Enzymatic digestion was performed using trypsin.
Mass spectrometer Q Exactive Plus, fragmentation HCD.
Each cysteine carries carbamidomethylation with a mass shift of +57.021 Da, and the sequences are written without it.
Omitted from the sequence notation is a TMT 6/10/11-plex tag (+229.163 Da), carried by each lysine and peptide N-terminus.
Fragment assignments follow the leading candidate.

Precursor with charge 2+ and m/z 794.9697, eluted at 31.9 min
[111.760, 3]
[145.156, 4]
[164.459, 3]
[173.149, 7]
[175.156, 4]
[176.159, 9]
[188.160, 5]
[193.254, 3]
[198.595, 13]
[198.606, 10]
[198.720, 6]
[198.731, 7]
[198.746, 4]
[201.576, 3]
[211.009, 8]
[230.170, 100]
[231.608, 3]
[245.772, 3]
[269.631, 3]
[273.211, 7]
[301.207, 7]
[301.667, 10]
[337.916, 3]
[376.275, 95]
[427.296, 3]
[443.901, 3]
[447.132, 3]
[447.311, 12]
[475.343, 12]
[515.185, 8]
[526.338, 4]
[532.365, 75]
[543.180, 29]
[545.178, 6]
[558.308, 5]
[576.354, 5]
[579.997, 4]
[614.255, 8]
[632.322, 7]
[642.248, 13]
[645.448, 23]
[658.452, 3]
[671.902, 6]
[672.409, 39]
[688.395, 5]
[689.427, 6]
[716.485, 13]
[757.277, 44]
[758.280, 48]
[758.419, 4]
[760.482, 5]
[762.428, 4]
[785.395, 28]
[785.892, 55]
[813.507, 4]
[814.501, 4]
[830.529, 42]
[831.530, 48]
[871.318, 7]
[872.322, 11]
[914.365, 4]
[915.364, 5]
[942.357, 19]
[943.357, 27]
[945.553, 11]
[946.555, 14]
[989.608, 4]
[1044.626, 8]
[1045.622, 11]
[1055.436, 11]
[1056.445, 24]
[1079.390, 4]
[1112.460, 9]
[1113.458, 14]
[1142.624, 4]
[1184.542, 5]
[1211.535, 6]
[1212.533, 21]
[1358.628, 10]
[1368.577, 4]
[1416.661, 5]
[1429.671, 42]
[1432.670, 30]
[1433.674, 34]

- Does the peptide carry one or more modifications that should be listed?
  No modifications to list.

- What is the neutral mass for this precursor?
  That works out to 1587.925 Da: (m/z − 1.00728) × 2.

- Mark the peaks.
  376.275 y1, 447.311 y2, 576.354 y3, 760.482 y5, 301.207 b1, 558.308 b3, 758.419 b5, 1142.624 b9, 672.409 y4-NH3, 813.507 y6-H2O, 273.211 a1, 230.170 intact tag

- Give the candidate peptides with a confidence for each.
  AQETVAAIEAK
Reliability: confident
Competing matches: none